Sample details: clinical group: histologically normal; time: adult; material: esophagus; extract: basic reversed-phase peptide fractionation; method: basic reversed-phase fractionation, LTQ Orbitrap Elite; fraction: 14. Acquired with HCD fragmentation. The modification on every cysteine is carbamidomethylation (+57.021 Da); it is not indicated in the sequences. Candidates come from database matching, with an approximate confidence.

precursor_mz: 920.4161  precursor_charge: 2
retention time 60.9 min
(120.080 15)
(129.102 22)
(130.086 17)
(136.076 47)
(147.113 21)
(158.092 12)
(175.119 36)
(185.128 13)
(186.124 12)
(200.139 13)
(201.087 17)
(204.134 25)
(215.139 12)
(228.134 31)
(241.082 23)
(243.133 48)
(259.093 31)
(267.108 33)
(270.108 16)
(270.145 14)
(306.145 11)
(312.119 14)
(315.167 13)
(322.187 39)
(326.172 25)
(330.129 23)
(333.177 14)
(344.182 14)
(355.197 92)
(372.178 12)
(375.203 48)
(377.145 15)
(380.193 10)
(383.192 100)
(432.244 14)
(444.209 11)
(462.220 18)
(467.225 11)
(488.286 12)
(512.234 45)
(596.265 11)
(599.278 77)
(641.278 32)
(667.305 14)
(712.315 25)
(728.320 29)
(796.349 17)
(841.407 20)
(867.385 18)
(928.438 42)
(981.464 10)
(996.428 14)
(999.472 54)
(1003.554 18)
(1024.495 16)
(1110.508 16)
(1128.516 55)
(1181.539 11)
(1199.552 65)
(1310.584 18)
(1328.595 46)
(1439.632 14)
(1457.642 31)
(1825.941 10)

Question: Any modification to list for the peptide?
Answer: Yes, specifically cyclisation to pyroglutamate on the N-terminus.

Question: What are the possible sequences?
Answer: (-17.03)-QSALEEAEASLEHEEGK (99%)

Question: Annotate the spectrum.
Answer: b4 at 383.19; a4 at 355.20; y5 at 599.28; y11 at 1199.55; y10 at 1128.52; y9 at 999.47; internal LE at 243.13; y12 at 1328.60; b5 at 512.23; y8 at 928.44; internal EH at 267.11; b6 at 641.28; internal EE at 259.09; y13 at 1457.64; y6 at 728.32; b7 at 712.32; y2 at 204.13; internal EE-H2O at 241.08; internal EEA at 330.13; y1-H2O at 129.10; y1 at 147.11; y7 at 841.41; y4 at 462.22; y12-H2O at 1310.58; internal EA at 201.09; y1-NH3 at 130.09; b3 at 270.11; y10-H2O at 1110.51; internal EEA-H2O at 312.12; y3 at 333.18; y13-H2O at 1439.63; y3-H2O at 315.17; internal AL at 185.13; y2-H2O at 186.12; internal LE-CO at 215.14; internal LEE at 372.18; internal SLEH at 467.23; y4-H2O at 444.21; y11-H2O at 1181.54; internal LEH at 380.19; y9-H2O at 981.46

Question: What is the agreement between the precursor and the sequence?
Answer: We calculate m/z 920.4158, so the error is +0.3 ppm.

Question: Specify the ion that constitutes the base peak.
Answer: The peak at m/z 383.192 belongs to b4, i.e. the first 4 residues (QSAL), charge 1+.